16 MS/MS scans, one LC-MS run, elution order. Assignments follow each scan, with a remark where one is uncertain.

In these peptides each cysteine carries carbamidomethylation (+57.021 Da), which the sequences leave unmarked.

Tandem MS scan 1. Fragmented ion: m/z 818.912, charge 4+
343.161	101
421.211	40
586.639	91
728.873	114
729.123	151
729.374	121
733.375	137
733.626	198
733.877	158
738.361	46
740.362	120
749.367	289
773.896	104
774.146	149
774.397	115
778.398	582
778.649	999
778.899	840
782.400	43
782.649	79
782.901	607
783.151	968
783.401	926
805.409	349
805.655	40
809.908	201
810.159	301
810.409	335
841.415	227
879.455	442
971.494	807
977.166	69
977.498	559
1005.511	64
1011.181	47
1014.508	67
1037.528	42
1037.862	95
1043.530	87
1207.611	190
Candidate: GSPTPSGTRPTTGQATPQSQQPP(ox)KPPEQSRR
Confidence: 0.05
Runners-up: GSPTPSGTRPTTGQATPQSQQP(ox)PKPPEQSRR [0.05]; GSPTPSGTRPTTGQATPQSQQPPKP(ox)PEQSRR [0.05]; GSPTPSGTRPTTGQATPQSQQPPKPP(ox)EQSRR [0.05]
Fragment annotation for the leading candidate: 343.161 b4, 421.211 b9(2+), 740.362 b16-H2O(2+), 749.367 b16(2+), 782.901 y29(4+), 783.151 y29(4+) isotope, 783.401 y29(4+) 2nd isotope, 841.415 b9, 879.455 y15-H2O(2+), 977.498 y27(3+), 1011.181 y28(3+), 1043.530 y29(3+), 1207.611 y22-H2O(2+)

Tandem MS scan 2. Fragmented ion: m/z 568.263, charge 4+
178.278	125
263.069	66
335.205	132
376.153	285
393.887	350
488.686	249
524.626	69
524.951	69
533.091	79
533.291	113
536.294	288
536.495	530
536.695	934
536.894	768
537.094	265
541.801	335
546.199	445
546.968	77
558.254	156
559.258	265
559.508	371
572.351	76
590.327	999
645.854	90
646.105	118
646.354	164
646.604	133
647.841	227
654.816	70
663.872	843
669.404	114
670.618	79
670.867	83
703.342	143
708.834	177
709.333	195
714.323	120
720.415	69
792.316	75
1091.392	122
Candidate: W(ox)LHCM(ox)TDDPPTTNPPTARK
Confidence: 0.25
Runners-up: WLH(ox)CM(ox)TDDPPTTNPPTARK [0.10]
Fragment annotation for the leading candidate: 335.205 y6(2+), 393.887 y11(3+), 488.686 b7(2+), 533.291 y10-NH3(2+), 541.801 y10(2+), 546.199 b8(2+), 572.351 y5, 590.327 y11(2+), 647.841 y12(2+), 669.404 y6, 792.316 b13-H2O(2+), 1091.392 b8

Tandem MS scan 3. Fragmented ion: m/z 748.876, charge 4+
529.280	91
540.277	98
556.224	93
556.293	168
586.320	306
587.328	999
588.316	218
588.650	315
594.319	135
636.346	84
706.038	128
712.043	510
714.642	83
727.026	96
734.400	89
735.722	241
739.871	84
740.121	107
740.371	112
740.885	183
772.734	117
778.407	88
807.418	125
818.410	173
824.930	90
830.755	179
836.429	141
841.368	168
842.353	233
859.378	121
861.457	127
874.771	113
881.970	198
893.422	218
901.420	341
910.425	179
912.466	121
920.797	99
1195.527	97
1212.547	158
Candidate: QELDSSQAPQQP(ox)GKPPDPGRPPQHGLSK
Confidence: 0.35
Fragment annotation: 556.224 b5-NH3, 587.328 y11(2+), 594.319 y17(3+), 712.043 y20(3+), 735.722 y21(3+), 778.407 y22(3+), 807.418 y23(3+), 836.429 y24(3+), 841.368 b8-H2O, 842.353 b8-NH3, 859.378 b8, 874.771 y25(3+), 881.970 y17-H2O(2+), 901.420 b17-H2O(2+), 910.425 b17(2+), 912.466 y26(3+), 1195.527 b11-NH3, 1212.547 b11

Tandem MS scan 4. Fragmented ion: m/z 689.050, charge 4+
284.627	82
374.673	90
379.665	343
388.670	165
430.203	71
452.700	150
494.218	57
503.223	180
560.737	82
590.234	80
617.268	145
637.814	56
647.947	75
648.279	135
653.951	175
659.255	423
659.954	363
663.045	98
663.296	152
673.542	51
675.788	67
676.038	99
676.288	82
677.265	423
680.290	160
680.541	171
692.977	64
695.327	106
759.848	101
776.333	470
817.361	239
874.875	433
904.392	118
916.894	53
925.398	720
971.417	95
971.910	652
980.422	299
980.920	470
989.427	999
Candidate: RSADCSVQTDDEDNADW(kyn)EQPVRR
Confidence: 0.35
Fragment annotation: 379.665 b7-H2O(2+), 388.670 b7(2+), 430.203 b4, 452.700 b8(2+), 494.218 b9-H2O(2+), 503.223 b9(2+), 560.737 b10(2+), 590.234 b5, 617.268 y15(3+), 637.814 y10(2+), 659.255 b6-H2O, 659.954 y16(3+), 677.265 b6, 692.977 y17(3+), 695.327 y11(2+), 759.848 y12(2+), 776.333 b7, 817.361 y13(2+), 874.875 y14(2+), 904.392 b8, 925.398 y15(2+), 980.422 y16-H2O(2+), 980.920 y16-NH3(2+), 989.427 y16(2+)

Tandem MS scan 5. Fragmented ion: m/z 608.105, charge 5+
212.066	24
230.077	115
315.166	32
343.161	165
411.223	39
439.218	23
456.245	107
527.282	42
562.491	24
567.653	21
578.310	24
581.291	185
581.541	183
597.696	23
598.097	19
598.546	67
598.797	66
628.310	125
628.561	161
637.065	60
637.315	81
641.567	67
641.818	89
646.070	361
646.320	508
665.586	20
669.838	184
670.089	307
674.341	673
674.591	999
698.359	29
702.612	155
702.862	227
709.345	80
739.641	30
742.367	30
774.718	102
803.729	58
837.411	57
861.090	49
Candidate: DNIIATSPVDSN(deam)HQQATLLSHTSSSQRK
Confidence: 0.25
Runners-up: DNIIATSPVDSNHQ(deam)QATLLSHTSSSQRK [0.15]; DNIIATSPVDSNHQQATLLSHTSSSQ(deam)RK [0.15]; DNIIATSPVDSNHQQ(deam)ATLLSHTSSSQRK [0.15]
Fragment annotation for the leading candidate: 212.066 b2-H2O, 230.077 b2, 315.166 a3, 343.161 b3, 439.218 b4-NH3, 456.245 b4, 527.282 b5, 709.345 y19(3+), 742.367 y20(3+), 774.718 y21(3+), 803.729 y22(3+), 837.411 y23(3+), 861.090 y24(3+)

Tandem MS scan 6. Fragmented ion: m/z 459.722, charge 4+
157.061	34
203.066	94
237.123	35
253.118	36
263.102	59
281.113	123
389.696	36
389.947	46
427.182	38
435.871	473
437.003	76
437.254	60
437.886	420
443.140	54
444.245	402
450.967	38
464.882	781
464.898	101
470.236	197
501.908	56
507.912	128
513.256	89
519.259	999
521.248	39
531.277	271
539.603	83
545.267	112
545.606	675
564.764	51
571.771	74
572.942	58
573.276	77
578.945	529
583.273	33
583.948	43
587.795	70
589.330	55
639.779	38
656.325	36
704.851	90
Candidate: no peptide assigned

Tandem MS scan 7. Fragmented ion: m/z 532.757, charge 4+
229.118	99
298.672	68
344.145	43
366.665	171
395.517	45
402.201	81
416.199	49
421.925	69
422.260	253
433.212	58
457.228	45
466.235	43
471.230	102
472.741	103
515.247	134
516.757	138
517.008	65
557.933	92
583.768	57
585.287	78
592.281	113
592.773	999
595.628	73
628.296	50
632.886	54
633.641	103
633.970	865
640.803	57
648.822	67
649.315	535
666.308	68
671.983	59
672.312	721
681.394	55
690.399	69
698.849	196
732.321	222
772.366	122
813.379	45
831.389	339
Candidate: IDDLQM(ox)VLN(deam)QTEDHRQR
Confidence: 0.55
Runners-up: IDDLQM(ox)VLNQ(deam)TEDHRQR [0.40]
Fragment annotation for the leading candidate: 229.118 b2, 298.672 y4(2+), 344.145 b3, 395.517 y9(3+), 433.212 y10(3+), 457.228 b4, 466.235 y11(3+), 471.230 y7(2+), 515.247 y12(3+), 516.757 precursor-CH4SO(4+), 517.008 precursor-CH4SO(4+) isotope, 557.933 y13(3+), 583.768 y9-H2O(2+), 585.287 b5, 592.773 y9(2+), 595.628 y14(3+), 633.970 y15(3+), 640.803 y10-NH3(2+), 649.315 y10(2+), 672.312 y16(3+), 698.849 y11(2+), 732.321 b6, 772.366 y12(2+), 813.379 b7-H2O, 831.389 b7

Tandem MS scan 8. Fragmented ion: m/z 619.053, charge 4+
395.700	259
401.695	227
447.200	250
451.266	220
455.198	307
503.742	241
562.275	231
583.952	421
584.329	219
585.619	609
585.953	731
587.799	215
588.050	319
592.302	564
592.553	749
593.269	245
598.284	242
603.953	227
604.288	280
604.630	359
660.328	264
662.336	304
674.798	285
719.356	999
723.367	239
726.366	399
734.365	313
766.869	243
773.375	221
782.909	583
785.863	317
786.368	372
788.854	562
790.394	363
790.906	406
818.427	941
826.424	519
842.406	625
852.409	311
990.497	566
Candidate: RFTCEQALQHPW(ox)IAGDTALDK
Confidence: 0.20
Runners-up: RFTCEQALQH(ox)PWIAGDTALDK [0.10]; RFTCEQALQHP(ox)WIAGDTALDK [0.05]
Fragment annotation for the leading candidate: 395.700 y8(2+), 447.200 b7(2+), 503.742 b8(2+), 585.619 b14(3+), 585.953 b14(3+) isotope, 604.630 b15(3+), 662.336 y6, 719.356 y7, 734.365 y13(2+), 785.863 b12(2+), 786.368 b12(2+) isotope, 790.394 y8, 790.906 y14(2+), 826.424 y15(2+), 842.406 b13(2+)

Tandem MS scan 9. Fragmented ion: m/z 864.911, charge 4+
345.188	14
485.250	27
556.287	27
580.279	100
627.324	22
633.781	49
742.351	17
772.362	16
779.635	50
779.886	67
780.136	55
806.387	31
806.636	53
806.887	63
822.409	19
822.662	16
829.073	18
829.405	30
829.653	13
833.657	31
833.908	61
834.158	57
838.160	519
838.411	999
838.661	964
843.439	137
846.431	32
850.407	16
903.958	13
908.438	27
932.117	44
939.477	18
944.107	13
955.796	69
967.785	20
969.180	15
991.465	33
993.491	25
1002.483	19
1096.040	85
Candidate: FSHLAADTIVNGAATSHLAPTDPADRLM(diox)DTCR
Confidence: 0.35
Fragment annotation: 485.250 b4, 556.287 b5, 627.324 b6, 633.781 y10(2+), 742.351 b7, 806.387 y30(4+), 806.636 y30(4+) isotope, 806.887 y30(4+) 2nd isotope, 838.411 b17-H2O(2+), 903.958 b18(2+), 939.477 b19(2+), 944.107 y26(3+), 967.785 y27(3+), 991.465 y28(3+), 1096.040 b22(2+)

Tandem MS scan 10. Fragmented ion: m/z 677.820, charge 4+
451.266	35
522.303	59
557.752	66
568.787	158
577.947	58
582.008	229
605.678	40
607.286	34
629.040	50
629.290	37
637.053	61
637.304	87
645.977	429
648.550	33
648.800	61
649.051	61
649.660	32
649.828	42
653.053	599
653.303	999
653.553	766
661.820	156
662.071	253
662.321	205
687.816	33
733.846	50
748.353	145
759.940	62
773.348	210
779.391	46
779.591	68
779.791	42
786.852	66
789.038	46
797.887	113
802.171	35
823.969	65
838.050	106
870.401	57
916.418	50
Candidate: VPM(ox)NTVDFGHVTEEW(kyn)RDLQSAEK
Confidence: 0.30
Fragment annotation: 557.752 b10(2+), 568.787 y9(2+), 577.947 y14(3+), 607.286 b11(2+), 645.977 y16(3+), 648.800 b12-H2O(2+), 653.053 y22(4+), 653.303 y22(4+) isotope, 653.553 y22(4+) 2nd isotope, 661.820 precursor-CH4SO(4+), 662.071 precursor-CH4SO(4+) isotope, 662.321 precursor-CH4SO(4+) 2nd isotope, 748.353 y12(2+), 773.348 b7, 786.852 b14(2+), 789.038 y20(3+), 797.887 y13(2+), 838.050 y21(3+), 870.401 y22(3+)

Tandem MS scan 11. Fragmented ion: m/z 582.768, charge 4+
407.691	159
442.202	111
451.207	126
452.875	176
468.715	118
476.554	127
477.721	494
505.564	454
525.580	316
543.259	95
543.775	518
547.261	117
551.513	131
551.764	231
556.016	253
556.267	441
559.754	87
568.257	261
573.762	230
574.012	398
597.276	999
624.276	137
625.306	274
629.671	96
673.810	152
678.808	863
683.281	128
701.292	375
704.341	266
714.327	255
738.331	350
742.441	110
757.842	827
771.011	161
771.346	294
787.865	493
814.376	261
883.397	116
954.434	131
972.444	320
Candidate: QYFDFLSAYGAVSQGH(ox)CHPK
Confidence: 0.15
Runners-up: QYFDFLSAYGAVSQGHCH(ox)PK [0.15]; QYFDFLSAYGAVSQGHCHP(ox)K [0.10]
Fragment annotation for the leading candidate: 452.875 y12(3+), 476.554 y13(3+), 505.564 y14(3+), 543.259 y15(3+), 597.276 y11(2+), 678.808 y12(2+), 683.281 b5-H2O, 701.292 b5, 714.327 y13(2+), 757.842 y14(2+), 814.376 b6, 883.397 b7-H2O, 954.434 b8-H2O, 972.444 b8

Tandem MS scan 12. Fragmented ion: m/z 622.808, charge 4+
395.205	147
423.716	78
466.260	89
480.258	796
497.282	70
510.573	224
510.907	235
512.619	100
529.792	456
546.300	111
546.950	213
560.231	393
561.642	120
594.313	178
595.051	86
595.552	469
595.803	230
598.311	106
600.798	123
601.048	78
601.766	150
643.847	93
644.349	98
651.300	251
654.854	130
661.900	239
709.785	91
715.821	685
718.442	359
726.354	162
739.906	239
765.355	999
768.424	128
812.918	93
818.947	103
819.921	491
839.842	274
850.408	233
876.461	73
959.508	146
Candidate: GRLYPW(ox)GIVEVENPGHCDFVK
Confidence: 0.30
Runners-up: GRLYP(ox)WGIVEVENPGHCDFVK [0.10]
Fragment annotation for the leading candidate: 395.205 b6(2+), 423.716 b7(2+), 480.258 b8(2+), 510.573 y13(3+), 510.907 y13(3+) isotope, 529.792 b9(2+), 594.313 b10(2+), 601.766 y10(2+), 643.847 b11(2+), 644.349 b11(2+) isotope, 651.300 y11(2+), 715.821 y12(2+), 765.355 y13(2+), 850.408 y15(2+), 959.508 b8

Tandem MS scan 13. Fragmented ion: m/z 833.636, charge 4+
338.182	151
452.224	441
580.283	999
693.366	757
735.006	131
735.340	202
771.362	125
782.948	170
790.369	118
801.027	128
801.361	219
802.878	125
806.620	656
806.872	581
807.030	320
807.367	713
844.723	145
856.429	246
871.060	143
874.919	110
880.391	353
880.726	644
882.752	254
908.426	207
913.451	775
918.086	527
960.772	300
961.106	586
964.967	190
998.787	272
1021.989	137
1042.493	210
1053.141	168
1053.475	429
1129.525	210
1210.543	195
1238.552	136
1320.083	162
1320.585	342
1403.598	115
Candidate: LRPH(ox)FLSVCDPDFSQINCSEGYIQNYR
Confidence: 0.15
Runners-up: LRP(ox)HFLSVCDPDFSQINCSEGYIQNYR [0.10]; LRPHFLSVCDP(ox)DFSQINCSEGYIQNYR [0.10]
Fragment annotation for the leading candidate: 338.182 y2, 452.224 y3, 580.283 y4, 693.366 y5, 735.006 b18(3+), 735.340 b18(3+) isotope, 807.030 b20(3+), 807.367 b20(3+) isotope, 856.429 y6, 880.391 b22(3+), 880.726 b22(3+) isotope, 908.426 b15(2+), 913.451 y7, 918.086 b23(3+), 960.772 b24(3+), 961.106 b24(3+) isotope, 964.967 b16(2+), 998.787 b25(3+), 1021.989 b17(2+), 1042.493 y8, 1053.141 b26(3+), 1053.475 b26(3+) isotope, 1129.525 y9, 1238.552 b21(2+), 1320.083 b22(2+), 1320.585 b22(2+) isotope, 1403.598 y11

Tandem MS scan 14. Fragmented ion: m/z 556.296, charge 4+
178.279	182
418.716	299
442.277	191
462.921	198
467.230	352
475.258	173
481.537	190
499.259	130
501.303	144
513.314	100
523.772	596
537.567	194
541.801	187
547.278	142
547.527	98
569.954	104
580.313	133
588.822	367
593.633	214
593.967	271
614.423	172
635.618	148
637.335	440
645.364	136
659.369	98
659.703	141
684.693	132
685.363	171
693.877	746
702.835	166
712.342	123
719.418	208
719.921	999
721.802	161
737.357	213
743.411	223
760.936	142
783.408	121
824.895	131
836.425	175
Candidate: AVQHSN(deam)VVINLIGREWETR
Confidence: 0.50
Runners-up: AVQ(deam)HSNVVINLIGREWETR [0.35]
Fragment annotation for the leading candidate: 418.716 b8(2+), 462.921 y11(3+), 467.230 y7(2+), 475.258 b9(2+), 523.772 y8(2+), 580.313 y9(2+), 588.822 b11(2+), 637.335 y10(2+), 645.364 b12(2+), 684.693 y17(3+), 685.363 y11-NH3(2+), 693.877 y11(2+), 737.357 b7, 743.411 y12(2+), 836.425 b8

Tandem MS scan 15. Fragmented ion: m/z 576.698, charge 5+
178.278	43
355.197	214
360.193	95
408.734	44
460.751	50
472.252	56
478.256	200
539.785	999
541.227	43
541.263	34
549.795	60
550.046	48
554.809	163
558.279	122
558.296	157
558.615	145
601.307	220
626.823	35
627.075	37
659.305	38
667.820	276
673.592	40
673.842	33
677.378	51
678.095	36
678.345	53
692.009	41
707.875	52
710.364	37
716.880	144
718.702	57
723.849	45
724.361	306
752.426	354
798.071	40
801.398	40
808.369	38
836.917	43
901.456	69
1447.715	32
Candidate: unidentified

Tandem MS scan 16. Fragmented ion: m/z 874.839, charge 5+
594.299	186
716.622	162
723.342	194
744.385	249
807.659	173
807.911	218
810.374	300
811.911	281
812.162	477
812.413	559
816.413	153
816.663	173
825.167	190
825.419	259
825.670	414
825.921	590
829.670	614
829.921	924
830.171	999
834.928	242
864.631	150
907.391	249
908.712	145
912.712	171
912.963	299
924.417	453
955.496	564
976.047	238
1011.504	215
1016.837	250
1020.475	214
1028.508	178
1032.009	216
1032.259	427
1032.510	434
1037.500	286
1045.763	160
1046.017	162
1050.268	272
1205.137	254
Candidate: unknown

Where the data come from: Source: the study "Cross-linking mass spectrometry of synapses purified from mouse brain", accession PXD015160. The sample analysed here came from Mus musculus. Digested with trypsin. Setup: LTQ Orbitrap, CID.